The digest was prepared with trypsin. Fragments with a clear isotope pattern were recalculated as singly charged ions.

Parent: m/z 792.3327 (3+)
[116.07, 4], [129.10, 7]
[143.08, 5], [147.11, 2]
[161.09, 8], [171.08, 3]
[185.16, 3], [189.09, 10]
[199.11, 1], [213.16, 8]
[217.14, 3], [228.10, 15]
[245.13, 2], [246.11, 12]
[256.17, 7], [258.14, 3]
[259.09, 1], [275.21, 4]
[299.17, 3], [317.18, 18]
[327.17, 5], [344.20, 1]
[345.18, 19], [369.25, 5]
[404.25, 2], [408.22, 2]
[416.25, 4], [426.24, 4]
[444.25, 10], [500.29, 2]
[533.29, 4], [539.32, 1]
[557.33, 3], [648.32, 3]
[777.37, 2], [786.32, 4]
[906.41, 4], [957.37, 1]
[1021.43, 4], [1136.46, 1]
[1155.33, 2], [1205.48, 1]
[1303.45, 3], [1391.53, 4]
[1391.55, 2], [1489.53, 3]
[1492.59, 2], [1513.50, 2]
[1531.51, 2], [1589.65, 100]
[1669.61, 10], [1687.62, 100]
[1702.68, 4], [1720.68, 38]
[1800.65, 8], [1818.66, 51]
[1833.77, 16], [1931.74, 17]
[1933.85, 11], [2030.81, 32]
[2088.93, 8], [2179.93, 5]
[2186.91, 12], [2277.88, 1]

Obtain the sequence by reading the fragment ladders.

With m/z 792.3327 and charge 3+, the precursor has a neutral mass of 2373.976 Da.

y ladder (C-terminus first), start = water + proton (19.018):
y1 147.11: +128.09 = K
y2 275.21: +128.10 = K
y3 404.25: +129.04 = E
y4 533.29: +129.04 = E
y5 648.32: +115.03 = D
y6 777.37: +129.05 = E
y7 906.41: +129.04 = E
y8 1021.43: +115.02 = D
y9 1136.46: +115.03 = D
y10 1303.45: +166.99 = S(+79.97)
y ion 1489.53: +186.08 = a mass that would fit W, or A + D, or E + G
y ion 1687.62: +198.09 = a mass that would fit P + T
y ion 1818.66: +131.04 = M
y ion 1931.74: +113.08 = L/I
y ion 2030.81: +99.07 = V
y ion 2186.91: +156.10 = a mass that would fit R, or G + V
Final y -> MH+: 188.07 = a mass that would fit G + M, or S + T

Start at 1.007 (a proton) and follow the b series from the N-terminus:
b2 189.09: +188.08 = a mass that would fit S + T
b3 246.11: +57.02 = G
b4 345.18: +99.07 = V
b5 444.25: +99.07 = V
b6 557.33: +113.08 = L/I

Partial sequence: [gap 188.08]GVVLM[gap 198.09][gap 186.08]S(+79.97)DDEEDEEKK. L = Leu or Ile.

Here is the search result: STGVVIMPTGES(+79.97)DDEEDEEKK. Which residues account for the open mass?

ST weighs 188.080, for the gap of 188.08.
PT weighs 198.100, for the gap of 198.09.
GE weighs 186.064, for the gap of 186.08.
Its calculated mass is 2373.977 Da, and the precursor gives 2373.976.

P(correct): 0.99
Ions assigned: {"y1": 147.11, "y2": 275.21, "y3": 404.25, "y4": 533.29, "y5": 648.32, "y6": 777.37, "y7": 906.41, "y8": 1021.43, "y9": 1136.46, "y10": 1303.45, "y12": 1489.53, "y14": 1687.62, "y15": 1818.66, "y16": 1931.74, "y17": 2030.81, "y19": 2186.91, "b2": 189.09, "b3": 246.11, "b4": 345.18, "b5": 444.25, "b6": 557.33, "y1-H2O": 129.10, "y4-H2O++": 258.14, "y10-H3PO4": 1205.48, "y12-H3PO4": 1391.55, "y13-H3PO4": 1492.59, "y14-H3PO4": 1589.65, "y14-H2O": 1669.61, "y15-H3PO4": 1720.68, "y15-H2O": 1800.65, "y16-H3PO4": 1833.77, "y16-H2O++": 957.37, "y19-H3PO4": 2088.93, "b2-H2O": 171.08, "b3-H2O": 228.10, "b4-H2O": 327.17, "b5-H2O": 426.24, "b6-H2O": 539.32, "a2": 161.09, "a4": 317.18, "a5": 416.25, "parent-H2O+++": 786.32, "internal VI-CO": 185.16, "internal PT": 199.11, "internal VI": 213.16, "internal IM-CO": 217.14, "internal IM": 245.13, "internal GVV": 256.17, "internal EE": 259.09, "internal VIM": 344.20, "internal GVVI": 369.25}